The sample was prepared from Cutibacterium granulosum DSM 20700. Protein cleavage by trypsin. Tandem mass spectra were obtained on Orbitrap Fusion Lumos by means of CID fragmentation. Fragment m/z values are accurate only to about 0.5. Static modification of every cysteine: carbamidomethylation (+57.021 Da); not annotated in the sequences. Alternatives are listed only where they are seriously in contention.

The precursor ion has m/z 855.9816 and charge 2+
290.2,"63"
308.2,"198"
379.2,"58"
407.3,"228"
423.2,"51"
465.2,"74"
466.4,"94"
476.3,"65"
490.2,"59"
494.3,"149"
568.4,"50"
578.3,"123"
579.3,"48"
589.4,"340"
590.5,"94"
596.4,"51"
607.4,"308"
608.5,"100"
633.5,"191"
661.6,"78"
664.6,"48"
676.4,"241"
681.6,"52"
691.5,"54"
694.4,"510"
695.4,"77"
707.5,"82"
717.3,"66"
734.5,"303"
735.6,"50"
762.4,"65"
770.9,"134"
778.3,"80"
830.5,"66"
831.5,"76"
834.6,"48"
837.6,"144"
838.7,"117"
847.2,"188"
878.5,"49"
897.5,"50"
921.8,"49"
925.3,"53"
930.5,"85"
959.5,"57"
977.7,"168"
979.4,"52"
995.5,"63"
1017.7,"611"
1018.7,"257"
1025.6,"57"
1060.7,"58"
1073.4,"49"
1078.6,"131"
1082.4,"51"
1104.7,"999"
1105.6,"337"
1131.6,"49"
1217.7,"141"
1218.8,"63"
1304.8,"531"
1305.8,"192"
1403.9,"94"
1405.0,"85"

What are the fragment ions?
423.2: y3 +FTR | 633.5: y5 +PL | 734.5: y6 +T | 1017.7: y9 +PSV | 1104.7: y10 +S | 1217.7: y11 +I | 1304.8: y12 +S | 1403.9: y13 +V | 770.9: y14^2 +H | 308.2: b3 +GLH | 407.3: b4 +V | 494.3: b5 +S | 607.4: b6 +I | 694.4: b7 +S | 878.5: b9 +PS | 977.7: b10 +V | 1078.6: b11 +T | 290.2: b3-H2O | 476.3: b5-H2O | 589.4: b6-H2O | 676.4: b7-H2O | 959.5: b10-H2O | 1060.7: b11-H2O | 379.2: a4 | 466.4: a5 | 847.2: prec-H2O^2 | 590.5: b6-H2O isotope | 608.5: b6 isotope | 695.4: b7 isotope | 735.6: y6 isotope | 1018.7: y9 isotope | 1105.6: y10 isotope | 1218.8: y11 isotope | 1305.8: y12 isotope | 1405.0: y13 isotope

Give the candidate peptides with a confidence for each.
  GLHVSISPSVTPLFTR, probability 0.99

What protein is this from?
Molybdenum cofactor biosynthesis enzyme/coproporphyrinogen III oxidase (H641_02608, U1FEP7), residues 131 to 146; number of other genes with the same peptide: 1.